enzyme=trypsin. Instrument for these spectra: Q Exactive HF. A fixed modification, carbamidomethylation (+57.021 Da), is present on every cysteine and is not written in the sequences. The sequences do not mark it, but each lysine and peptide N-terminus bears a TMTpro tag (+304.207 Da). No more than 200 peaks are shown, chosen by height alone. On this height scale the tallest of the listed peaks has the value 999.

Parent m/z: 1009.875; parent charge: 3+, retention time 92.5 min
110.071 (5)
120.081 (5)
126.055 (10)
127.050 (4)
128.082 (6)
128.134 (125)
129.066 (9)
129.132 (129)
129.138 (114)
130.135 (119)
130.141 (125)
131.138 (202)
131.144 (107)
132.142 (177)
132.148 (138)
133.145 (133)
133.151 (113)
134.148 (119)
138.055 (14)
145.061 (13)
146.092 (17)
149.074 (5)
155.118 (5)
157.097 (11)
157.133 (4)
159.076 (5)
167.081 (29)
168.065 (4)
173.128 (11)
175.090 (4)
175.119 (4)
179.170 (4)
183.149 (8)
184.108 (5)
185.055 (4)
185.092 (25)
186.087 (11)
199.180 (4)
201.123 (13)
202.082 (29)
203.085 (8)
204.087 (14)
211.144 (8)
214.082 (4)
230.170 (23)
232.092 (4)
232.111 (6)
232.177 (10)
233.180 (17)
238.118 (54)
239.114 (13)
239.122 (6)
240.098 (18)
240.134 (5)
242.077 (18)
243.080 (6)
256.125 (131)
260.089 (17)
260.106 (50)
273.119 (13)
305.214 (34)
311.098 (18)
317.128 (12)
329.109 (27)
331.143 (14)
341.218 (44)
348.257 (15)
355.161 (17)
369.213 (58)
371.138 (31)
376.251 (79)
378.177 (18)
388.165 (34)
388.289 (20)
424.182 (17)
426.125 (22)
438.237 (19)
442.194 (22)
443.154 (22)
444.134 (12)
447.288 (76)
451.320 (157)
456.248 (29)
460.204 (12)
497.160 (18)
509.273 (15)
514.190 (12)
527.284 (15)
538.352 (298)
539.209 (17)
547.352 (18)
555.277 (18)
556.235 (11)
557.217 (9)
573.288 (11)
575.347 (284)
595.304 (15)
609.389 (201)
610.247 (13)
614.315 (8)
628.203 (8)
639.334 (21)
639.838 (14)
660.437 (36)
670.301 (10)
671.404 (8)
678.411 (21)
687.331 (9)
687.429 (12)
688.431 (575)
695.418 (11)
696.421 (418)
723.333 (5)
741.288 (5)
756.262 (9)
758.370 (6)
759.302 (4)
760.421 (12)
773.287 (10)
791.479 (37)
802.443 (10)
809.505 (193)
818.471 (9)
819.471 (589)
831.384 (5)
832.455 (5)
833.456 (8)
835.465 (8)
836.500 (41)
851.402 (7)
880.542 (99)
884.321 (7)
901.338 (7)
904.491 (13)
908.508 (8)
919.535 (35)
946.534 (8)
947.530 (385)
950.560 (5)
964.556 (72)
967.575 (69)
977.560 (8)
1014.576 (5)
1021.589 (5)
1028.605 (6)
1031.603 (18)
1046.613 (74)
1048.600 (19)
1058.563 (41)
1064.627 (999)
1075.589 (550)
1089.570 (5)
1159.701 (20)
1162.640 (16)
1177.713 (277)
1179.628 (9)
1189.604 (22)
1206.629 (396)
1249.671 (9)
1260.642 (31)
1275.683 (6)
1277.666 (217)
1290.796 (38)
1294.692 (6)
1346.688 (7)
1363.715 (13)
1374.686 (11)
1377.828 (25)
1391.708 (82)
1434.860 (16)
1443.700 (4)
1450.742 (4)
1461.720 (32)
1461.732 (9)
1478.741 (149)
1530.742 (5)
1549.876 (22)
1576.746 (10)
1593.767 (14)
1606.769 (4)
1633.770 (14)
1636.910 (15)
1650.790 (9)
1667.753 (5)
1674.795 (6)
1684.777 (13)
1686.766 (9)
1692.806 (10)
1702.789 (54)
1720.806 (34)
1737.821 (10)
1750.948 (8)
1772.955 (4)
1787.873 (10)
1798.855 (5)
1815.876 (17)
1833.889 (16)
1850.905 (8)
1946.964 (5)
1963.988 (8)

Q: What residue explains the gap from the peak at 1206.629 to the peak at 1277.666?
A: Spacing 71.037 -> alanine (A), residue mass 71.037.

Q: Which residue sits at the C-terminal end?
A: Lysine, i.e. K.

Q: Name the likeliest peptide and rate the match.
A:
1) AAQLMQQMANSN[+0.9840]GSILPSALSASK [99%]

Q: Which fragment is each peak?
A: internal GS-H2O = 127.050 | tag reporter = 128.134 | tag reporter = 129.132 | tag reporter = 129.138 | tag reporter = 130.135 | tag reporter = 130.141 | tag reporter = 131.138 | tag reporter = 131.144 | tag reporter = 132.142 | tag reporter = 132.148 | tag reporter = 133.145 | tag reporter = 133.151 | tag reporter = 134.148 | internal GS = 145.061 | internal PS-CO = 157.097 | internal SA = 159.076 | internal PS-H2O = 167.081 | internal SI-CO = 173.128 | internal MA-CO = 175.090 | internal LP-CO = 183.149 | internal PS = 185.092 | internal AN = 186.087 | internal SI = 201.123 | internal NS = 202.082 | internal MA = 203.085 | internal LP = 211.144 | internal MQ-CO = 232.111 | internal SN[+0.9840]G-H2O = 242.077 | internal SN[+0.9840]G-H2O M+1 = 243.080 | internal SN[+0.9840]G = 260.089 | internal MQ = 260.106 | internal ANS = 273.119 | cleaved tag = 305.214 | internal MAN = 317.128 | internal QMA = 331.143 | a1 = 348.257 | internal LPSA = 369.213 | b1 = 376.251 | internal MQQ = 388.165 | b2 = 447.288 | y1 = 451.320 | internal PSALS = 456.248 | internal PSALSA = 527.284 | y2 = 538.352 | a3 = 547.352 | b3 = 575.347 | y3 = 609.389 | a4 = 660.437 | b4-NH3 = 671.404 | y4-H2O = 678.411 | b4 = 688.431 | y4 = 696.421 | a5 = 791.479 | b5-NH3 = 802.443 | y5 = 809.505 | b5 = 819.471 | y6 = 880.542 | a6 = 919.535 | b6 = 947.530 | y7 = 967.575 | y8-H2O = 1046.613 | b7-NH3 = 1058.563 | y8 = 1064.627 | b7 = 1075.589 | y9-H2O = 1159.701 | y9 = 1177.713 | b8-NH3 = 1189.604 | b8 = 1206.629 | a9 = 1249.671 | b9-NH3 = 1260.642 | b9 = 1277.666 | y10 = 1290.796 | a10 = 1363.715 | b10-NH3 = 1374.686 | y11 = 1377.828 | b10 = 1391.708 | y12 = 1434.860 | a11 = 1450.742 | b11-NH3 = 1461.720 | b11 = 1478.741 | y13 = 1549.876 | b12-NH3 = 1576.746 | b12 = 1593.767 | b13-NH3 = 1633.770 | y14 = 1636.910 | b13 = 1650.790 | b14-NH3 = 1720.806 | b14 = 1737.821 | y15 = 1750.948 | b15-NH3 = 1833.889 | b15 = 1850.905 | b16-NH3 = 1946.964 | b16 = 1963.988

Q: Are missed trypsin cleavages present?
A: No missed cleavages.

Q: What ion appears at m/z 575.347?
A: It is b3 at m/z 575.347: the first 3 residues (AAQ), charge 1+.

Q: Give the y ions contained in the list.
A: y1, y2, y3, y4, y5, y6, y7, y8, y9, y10, y11, y12, y13, y14 and y15.